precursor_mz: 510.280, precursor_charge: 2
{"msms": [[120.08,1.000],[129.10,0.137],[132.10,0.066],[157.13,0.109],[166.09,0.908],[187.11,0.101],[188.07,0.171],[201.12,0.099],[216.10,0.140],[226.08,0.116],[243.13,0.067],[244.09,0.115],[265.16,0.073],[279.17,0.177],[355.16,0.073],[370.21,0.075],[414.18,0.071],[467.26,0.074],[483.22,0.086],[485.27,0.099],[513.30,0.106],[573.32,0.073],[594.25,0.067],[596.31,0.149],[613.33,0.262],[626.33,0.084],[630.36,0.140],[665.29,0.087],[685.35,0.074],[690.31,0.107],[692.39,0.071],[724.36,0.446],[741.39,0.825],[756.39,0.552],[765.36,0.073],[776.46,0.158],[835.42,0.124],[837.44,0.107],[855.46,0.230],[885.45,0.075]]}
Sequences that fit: {"NEKLQQLF": "about even", "NEKLQQIF": "less likely"}
Mass alone cannot separate the I and L versions.
Fragment annotation, assuming the first: y1 (166.09) | y2 (279.17) | y6 (776.46) | b2 (244.09) | b4 (485.27) | b5 (613.33) | b6 (741.39) | b2-H2O (226.08) | b3-NH3 (355.16) | b4-H2O (467.26) | b5-NH3 (596.31) | b6-NH3 (724.36) | b7-NH3 (837.44) | a2 (216.10) | int LQQ (370.21) | imm F (120.08)

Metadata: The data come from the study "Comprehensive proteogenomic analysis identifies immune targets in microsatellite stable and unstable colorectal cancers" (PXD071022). Sample from Homo sapiens. There was no protease digestion in this experiment. Acquisition was done on Orbitrap Ascend.